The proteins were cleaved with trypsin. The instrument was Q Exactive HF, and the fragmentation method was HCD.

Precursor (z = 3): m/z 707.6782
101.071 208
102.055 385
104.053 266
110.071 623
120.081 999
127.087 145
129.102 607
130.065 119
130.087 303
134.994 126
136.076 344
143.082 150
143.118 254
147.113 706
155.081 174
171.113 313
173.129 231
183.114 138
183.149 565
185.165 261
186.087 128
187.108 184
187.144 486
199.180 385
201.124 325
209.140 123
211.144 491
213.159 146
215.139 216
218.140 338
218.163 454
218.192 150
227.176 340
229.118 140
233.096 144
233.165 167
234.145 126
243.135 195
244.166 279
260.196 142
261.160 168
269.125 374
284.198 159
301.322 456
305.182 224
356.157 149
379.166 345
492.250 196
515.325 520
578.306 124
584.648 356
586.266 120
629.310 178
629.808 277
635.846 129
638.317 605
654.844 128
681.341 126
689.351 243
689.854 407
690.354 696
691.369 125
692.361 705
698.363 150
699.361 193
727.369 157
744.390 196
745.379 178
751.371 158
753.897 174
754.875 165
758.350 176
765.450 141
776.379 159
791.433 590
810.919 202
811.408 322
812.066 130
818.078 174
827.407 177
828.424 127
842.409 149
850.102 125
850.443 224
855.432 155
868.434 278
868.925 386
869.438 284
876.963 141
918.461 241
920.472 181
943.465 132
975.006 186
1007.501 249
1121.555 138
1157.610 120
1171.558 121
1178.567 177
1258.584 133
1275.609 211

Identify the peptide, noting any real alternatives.
MTANSVLEPGNSEVSLICEK
Confidence: 99%

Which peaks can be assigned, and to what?
147.11 (y1) | 379.17 (y3) | 492.25 (y4) | 692.36 (y6) | 791.43 (y7) | 920.47 (y8) | 1007.50 (y9) | 1121.56 (y10) | 1178.57 (y11) | 1275.61 (y12) | 638.32 (y12²⁺) | 233.10 (b2) | 943.47 (b9) | 129.10 (y1-H2O) | 130.09 (y1-NH3) | 1258.58 (y12-NH3) | 629.31 (y12-H2O²⁺) | 629.81 (y12-NH3²⁺) | 586.27 (b6-H2O) | 699.36 (b7-H2O) | 269.13 (int PGN) | 356.16 (int PGNS) | 102.06 (imm E) | 104.05 (imm M)

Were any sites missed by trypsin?
There are none.

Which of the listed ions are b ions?
b2 and b9.

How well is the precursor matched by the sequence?
The computed m/z is 707.6783; the error is therefore -0.1 ppm.